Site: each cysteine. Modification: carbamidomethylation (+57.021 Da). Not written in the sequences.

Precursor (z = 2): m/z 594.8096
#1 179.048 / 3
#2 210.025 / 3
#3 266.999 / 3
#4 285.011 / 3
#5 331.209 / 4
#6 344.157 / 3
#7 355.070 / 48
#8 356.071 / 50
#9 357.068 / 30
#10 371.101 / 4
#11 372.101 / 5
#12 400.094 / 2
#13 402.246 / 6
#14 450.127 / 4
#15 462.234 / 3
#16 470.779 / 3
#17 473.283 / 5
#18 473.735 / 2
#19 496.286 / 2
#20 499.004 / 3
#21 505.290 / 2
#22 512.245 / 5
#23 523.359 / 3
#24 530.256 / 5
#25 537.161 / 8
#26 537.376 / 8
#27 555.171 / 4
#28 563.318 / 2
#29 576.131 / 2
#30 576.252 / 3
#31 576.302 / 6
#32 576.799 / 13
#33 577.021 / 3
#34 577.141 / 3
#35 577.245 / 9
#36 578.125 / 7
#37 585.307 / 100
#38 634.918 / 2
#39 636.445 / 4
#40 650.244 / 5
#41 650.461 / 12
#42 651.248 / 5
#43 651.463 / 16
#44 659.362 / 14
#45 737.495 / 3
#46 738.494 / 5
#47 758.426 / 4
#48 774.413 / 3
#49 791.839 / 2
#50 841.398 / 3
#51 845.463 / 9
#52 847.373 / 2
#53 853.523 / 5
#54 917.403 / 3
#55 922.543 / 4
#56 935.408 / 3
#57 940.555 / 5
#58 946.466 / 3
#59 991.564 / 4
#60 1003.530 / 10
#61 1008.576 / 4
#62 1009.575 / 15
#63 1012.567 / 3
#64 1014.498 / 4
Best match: NAGTSVWAAGVR (highly likely, 90%)
Molecular formula: C51H81N17O16 | Calculated monoisotopic mass: 1187.6047 Da | Precursor error: -0.1 ppm | Matched intensity: 13% | Organism: Staphylococcus aureus | Neutral mass: 1187.605 Da | Cleavage: one end was not made by the enzyme | Residues whose order the peaks leave open: N1-A2, G3-T4, G10-V11
Fragment ions: y6 (659.36), y10 (1003.53), y8 (845.46), y4 (402.25), b6 (530.26), b6-H2O (512.25), y5 (473.28), y3 (331.21), y7 (758.43), b11 (1014.50), b4 (344.16)

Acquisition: Species sampled: Staphylococcus aureus. The sample: strain: USA300 JE2; material: cells; medium: tryptic soy agar with 100 mM MgCl2; time: 24 h growth; extract: streptavidin enrichment of probe-labelled proteins. Proteins were subjected to digestion with trypsin. Fragment spectra were generated by CID and measured on LTQ Orbitrap.